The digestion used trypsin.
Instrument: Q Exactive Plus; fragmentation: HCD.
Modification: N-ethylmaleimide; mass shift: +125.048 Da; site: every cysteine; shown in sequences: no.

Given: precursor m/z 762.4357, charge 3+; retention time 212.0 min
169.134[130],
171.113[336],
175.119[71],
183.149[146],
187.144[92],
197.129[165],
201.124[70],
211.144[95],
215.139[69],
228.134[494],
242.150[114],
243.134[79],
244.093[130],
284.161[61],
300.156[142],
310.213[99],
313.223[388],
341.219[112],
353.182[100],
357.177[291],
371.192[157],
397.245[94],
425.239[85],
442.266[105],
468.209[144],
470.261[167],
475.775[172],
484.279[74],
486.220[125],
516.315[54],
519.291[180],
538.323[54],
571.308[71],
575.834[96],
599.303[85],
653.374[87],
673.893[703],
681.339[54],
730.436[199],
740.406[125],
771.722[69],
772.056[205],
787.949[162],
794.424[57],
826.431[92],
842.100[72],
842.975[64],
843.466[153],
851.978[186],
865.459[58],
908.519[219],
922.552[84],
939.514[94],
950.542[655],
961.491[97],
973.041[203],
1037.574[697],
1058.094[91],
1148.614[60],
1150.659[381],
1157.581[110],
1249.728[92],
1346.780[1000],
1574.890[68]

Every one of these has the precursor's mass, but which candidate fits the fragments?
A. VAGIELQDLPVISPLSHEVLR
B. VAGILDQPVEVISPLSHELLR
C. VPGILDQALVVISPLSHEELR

A, i.e. VAGIELQDLPVISPLSHEVLR. Matching the b and y ions to the spectrum gives 26 for A, 6 for B and 2 for C.

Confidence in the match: 99%
Annotated peaks: 175.119 -> y1 | 516.315 -> y4 | 653.374 -> y5 | 740.406 -> y6 | 950.542 -> y8 | 475.775 -> y8^2+ | 1037.574 -> y9 | 519.291 -> y9^2+ | 1150.659 -> y10 | 575.834 -> y10^2+ | 1249.728 -> y11 | 1346.780 -> y12 | 673.893 -> y12^2+ | 730.436 -> y13^2+ | 1574.890 -> y14 | 787.949 -> y14^2+ | 851.978 -> y15^2+ | 908.519 -> y16^2+ | 973.041 -> y17^2+ | 1058.094 -> y19^2+ | 171.113 -> b2 | 228.134 -> b3 | 341.219 -> b4 | 470.261 -> b5 | 826.431 -> b8 | 939.514 -> b9 | 842.975 -> y15-18^2+ | 843.466 -> y15-17^2+ | 313.223 -> a4 | 442.266 -> a5 | 169.134 -> internal PV-28 | 183.149 -> internal LP-28 | 197.129 -> internal PV | 201.124 -> internal IS | 211.144 -> internal LP | 215.139 -> internal IE-28 | 242.150 -> internal LQ | 243.134 -> internal IE | 244.093 -> internal QD | 300.156 -> internal GIE | 310.213 -> internal LPV | 353.182 -> internal ELQ-18 | 357.177 -> internal LQD | 371.192 -> internal ELQ | 397.245 -> internal PVIS | 425.239 -> internal DLPV | 484.279 -> internal IELQ | 486.220 -> internal ELQD